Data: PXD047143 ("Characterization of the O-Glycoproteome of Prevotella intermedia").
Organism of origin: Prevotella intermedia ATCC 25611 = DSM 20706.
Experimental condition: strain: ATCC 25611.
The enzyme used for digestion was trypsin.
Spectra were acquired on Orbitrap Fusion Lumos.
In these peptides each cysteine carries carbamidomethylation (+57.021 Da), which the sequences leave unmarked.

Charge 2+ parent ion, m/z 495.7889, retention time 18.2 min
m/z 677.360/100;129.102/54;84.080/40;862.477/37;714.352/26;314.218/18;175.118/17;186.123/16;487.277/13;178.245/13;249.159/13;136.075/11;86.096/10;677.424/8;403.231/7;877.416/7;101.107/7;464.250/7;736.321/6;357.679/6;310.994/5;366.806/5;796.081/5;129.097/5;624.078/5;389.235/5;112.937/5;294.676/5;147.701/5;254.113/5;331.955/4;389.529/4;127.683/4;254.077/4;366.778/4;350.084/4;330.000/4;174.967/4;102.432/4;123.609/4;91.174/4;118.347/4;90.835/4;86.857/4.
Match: KGKPIYER
Match confidence: 98%
Molecular formula: C45H75N13O12; Calculated monoisotopic mass: 989.5658 Da; Bonds covered: 4 of 7; Order not fixed by the main ion series: P4-E7
Annotated peaks:
  677.360 y5
  84.080 K-NH3 immonium
  862.477 y7
  314.218 b3
  175.118 y1
  186.123 b2
  487.277 prec-NH3++
  136.075 Y immonium
  86.096 L/I immonium
  403.231 y6++
  101.107 a1